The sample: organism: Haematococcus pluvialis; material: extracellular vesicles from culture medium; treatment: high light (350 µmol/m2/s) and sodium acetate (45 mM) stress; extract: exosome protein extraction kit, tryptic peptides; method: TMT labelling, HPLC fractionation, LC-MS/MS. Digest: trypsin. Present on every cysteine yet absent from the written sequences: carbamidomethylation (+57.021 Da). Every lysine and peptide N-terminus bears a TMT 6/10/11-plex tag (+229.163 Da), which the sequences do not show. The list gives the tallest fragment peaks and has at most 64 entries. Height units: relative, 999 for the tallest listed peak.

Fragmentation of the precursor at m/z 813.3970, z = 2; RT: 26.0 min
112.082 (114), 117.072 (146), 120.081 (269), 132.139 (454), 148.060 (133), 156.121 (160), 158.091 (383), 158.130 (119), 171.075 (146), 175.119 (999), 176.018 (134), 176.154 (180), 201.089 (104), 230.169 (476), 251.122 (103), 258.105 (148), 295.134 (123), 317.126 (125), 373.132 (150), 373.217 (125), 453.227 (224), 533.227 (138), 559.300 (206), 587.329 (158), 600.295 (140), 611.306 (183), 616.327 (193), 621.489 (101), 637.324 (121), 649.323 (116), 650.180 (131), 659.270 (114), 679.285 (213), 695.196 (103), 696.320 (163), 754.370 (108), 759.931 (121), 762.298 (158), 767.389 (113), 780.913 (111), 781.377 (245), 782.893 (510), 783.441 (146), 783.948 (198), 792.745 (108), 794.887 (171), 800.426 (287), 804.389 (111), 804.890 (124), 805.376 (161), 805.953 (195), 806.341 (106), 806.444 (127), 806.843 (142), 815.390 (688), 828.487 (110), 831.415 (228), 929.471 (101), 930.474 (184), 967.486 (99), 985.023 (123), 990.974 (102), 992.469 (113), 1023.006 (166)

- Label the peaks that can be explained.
  175.119 is y1 +R, 453.227 is y3 +FM, 696.320 is y5 +QD, 559.300 is b3 +NNT, 616.327 is b4 +G, 831.415 is b6 +SQ, 930.474 is b7 +V, 158.091 is y1-NH3, 679.285 is y5-NH3, 992.469 is y8-H2O, 804.389 is precursor-H2O(2+), 804.890 is precursor-NH3(2+), 120.081 is immonium F, 230.169 is tag ion

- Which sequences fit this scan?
  NNTGSQVQDFMR
How sure: 99%

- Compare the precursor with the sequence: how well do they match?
  Using the theoretical m/z of 813.3988, one obtains an error of -2.2 ppm.